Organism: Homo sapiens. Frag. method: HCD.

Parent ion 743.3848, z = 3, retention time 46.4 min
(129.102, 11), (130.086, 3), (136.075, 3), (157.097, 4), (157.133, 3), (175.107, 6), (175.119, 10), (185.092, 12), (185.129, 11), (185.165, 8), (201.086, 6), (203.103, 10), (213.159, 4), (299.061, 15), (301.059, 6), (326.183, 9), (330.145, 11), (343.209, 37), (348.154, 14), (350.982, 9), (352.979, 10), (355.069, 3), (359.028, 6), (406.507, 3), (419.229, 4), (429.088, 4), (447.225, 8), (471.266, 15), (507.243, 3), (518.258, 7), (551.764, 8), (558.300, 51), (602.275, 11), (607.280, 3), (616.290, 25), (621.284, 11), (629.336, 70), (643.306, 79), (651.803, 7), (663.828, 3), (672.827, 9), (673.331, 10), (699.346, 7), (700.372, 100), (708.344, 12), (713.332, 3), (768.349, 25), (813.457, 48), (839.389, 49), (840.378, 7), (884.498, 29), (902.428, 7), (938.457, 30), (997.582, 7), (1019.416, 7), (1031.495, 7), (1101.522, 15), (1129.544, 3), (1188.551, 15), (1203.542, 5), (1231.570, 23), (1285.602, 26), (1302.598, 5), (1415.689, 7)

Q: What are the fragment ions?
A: 157.133 is internal-LA-CO, 175.119 is y1+, 185.129 is internal-LA, 185.165 is a2+, 201.086 is internal-EA, 213.159 is b2+, 326.183 is y3-NH3+, 343.209 is y3+, 471.266 is y4+, 507.243 is b9-H2O++, 551.764 is b10++, 558.300 is y5+, 607.280 is b11-H2O++, 616.290 is b11++, 629.336 is y6+, 663.828 is b12-H2O++, 672.827 is b12++, 673.331 is b12++ iso1, 699.346 is b13-H2O++, 700.372 is y7+, 708.344 is b13++, 813.457 is y8+, 884.498 is y9+, 997.582 is y10+, 1031.495 is b9+, 1231.570 is b11+, 1415.689 is b13+

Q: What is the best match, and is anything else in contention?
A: IVKEESDTEAELALAASQPAR
Est. probability: 99%

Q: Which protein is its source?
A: Zinc finger protein 18 (ZNF18, P17022), residues 181 to 201.

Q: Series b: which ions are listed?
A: b2, b9, b10, b11, b12 and b13.

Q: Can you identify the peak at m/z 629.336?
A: m/z 629.336 is labelled y6+, which refers to the last 6 residues (ASQPAR), charge 1+.

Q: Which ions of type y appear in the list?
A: y1, y3, y4, y5, y6, y7, y8, y9 and y10.